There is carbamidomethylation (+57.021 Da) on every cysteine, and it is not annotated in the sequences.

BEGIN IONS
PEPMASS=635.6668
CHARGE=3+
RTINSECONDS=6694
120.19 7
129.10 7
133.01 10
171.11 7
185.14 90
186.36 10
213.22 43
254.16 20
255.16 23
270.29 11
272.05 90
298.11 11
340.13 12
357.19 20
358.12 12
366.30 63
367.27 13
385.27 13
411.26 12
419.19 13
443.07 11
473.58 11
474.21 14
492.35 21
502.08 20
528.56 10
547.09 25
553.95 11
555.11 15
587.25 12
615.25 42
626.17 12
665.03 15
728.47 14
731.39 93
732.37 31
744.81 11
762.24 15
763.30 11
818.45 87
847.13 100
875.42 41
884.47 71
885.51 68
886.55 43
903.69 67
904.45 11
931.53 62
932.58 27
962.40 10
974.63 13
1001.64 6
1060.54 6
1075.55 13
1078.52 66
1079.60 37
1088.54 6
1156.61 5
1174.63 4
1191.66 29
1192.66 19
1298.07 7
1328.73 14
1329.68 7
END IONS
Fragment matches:
272.05 y2+ +PR
419.19 y3+ +F
731.39 y6+ +PSQ
366.30 y6++
818.45 y7+ +S
931.53 y8+ +L
1078.52 y9+ +F
1191.66 y10+ +L
1328.73 y11+ +H
665.03 y11++
744.81 y12++ +C
847.13 y14++ +GF
903.69 y15++ +L
213.22 b2+ +VL
270.29 b3+ +G
974.63 b8+
1174.63 b10+ +LS
254.16 y2-H2O+
255.16 y2-NH3+
1060.54 y9-H2O+
1156.61 b10-H2O+
185.14 a2+
120.19 immonium F
732.37 y6+ M+1
932.58 y8+ M+1
1079.60 y9+ M+1
1192.66 y10+ M+1
1329.68 y11+ M+1
Candidates, best first:
- VLGFCHLFLSPSQFPR 99%
Chemical formula: C90H133N23O21S; Theoretical neutral mass: 1903.9767 Da; Mass error: +1.0 ppm; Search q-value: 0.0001; Organism: Danio rerio; Residues the ladder does not order: P11-Q13, P15-R16

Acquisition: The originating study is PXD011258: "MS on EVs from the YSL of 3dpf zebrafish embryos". Sample: Danio rerio. The study characterises extracellular vesicles (exosomes) in zebrafish using CD63-pHluorin as a marker. EVs from cultured zebrafish fibroblasts were profiled first. Then EVs from dissociated 3 dpf embryos expressing CD63-pHluorin in the yolk syncytial layer were enriched by GFP-trap and compared with a background pull-down from non-expressing control embryos. Sample details: material: extracellular vesicles. For digestion, trypsin was used. Fragmentation was carried out by HCD, with LTQ Orbitrap as the instrument. Fragments were measured at unit resolution, so match them within 0.5 m/z.